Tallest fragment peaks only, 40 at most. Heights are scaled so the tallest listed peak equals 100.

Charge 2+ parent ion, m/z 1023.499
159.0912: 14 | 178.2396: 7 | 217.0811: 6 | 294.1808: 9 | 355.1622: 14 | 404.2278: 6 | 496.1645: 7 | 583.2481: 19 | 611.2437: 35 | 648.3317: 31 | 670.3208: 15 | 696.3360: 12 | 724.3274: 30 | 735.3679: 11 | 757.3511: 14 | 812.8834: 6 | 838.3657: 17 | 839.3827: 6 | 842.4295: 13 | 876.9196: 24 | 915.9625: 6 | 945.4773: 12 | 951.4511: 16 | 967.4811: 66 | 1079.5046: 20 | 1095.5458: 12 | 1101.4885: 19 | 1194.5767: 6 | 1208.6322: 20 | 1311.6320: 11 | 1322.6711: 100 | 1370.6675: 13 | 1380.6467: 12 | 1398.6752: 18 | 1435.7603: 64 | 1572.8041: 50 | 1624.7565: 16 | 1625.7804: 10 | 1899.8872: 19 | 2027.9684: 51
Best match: none found

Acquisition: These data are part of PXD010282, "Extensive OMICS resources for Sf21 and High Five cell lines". Organisms in this study: Spodoptera frugiperda and Trichoplusia ni. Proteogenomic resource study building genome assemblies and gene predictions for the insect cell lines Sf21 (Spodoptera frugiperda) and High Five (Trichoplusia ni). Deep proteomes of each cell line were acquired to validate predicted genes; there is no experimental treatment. Conditions of this sample: strain: High Five; material: cells; extract: tryptic peptides, high pH reversed-phase prefractionated; method: MaxQuant Andromeda peak list, HCD FTMS. Enzymatic digestion was performed using trypsin. These are deconvoluted peaks, so an ion of higher charge, the precursor included, can appear at its 1+ m/z.